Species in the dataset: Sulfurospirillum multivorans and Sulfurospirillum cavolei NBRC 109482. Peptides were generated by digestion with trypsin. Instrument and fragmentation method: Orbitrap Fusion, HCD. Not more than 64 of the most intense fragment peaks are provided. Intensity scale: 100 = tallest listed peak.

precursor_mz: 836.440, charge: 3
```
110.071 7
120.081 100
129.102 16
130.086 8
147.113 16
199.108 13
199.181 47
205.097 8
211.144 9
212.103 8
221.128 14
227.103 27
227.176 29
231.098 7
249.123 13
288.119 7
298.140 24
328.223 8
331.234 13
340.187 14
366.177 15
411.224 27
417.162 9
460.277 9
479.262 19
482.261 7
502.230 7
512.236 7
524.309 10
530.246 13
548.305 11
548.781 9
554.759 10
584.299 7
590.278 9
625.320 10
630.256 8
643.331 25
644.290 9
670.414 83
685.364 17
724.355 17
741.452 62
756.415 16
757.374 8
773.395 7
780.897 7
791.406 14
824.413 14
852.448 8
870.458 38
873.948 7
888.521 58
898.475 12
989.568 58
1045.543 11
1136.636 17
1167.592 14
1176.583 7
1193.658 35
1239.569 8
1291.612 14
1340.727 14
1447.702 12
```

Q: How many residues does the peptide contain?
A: A total of 23 residues.

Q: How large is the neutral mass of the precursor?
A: In daltons, 2506.298, from (m/z − 1.00728) × 3.

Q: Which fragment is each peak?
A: 120.081 imm. F, 670.414 y6, 741.452 y7, 989.568 y9, 888.521 y8, 199.181 a2, 870.458 b8, 1193.658 y11, 227.176 b2, 227.103 internal-PE, 411.224 internal-APLE, 643.331 b6, 298.140 internal-PEA, 1136.636 y10, 756.415 b7, 147.113 y1, 129.102 y1-H2O, 340.187 internal-PLE, 221.128 internal-FT-CO, 1167.592 b11, 1340.727 y12, 249.123 internal-FT, 199.108 internal-PE-CO, 331.234 y3, 524.309 internal-PLEAI, 625.320 b6-H2O, 417.162 internal-TEGE, 211.144 internal-PL, 460.277 y4, 212.103 internal-NP, 852.448 b8-H2O, 205.097 internal-FG, 130.086 y1-NH3, 328.223 b3, 231.098 internal-TE, 502.230 internal-PEAFG, 288.119 internal-TEG

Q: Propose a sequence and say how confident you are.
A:
1. IITEGEINPEAFGFTFAPLEAIK - near certain
Another precursor seems to contribute: IHDIPNTMADAAESMVSLGVDMFNVHASSGVK (4+, m/z 836.65): 366.177 b3, 479.262 b4, 548.305 y6, 685.364 y7, 791.406 b7, 898.475 y9, 1045.543 y10, 1176.583 y11, 1291.612 y12, 1447.702 y14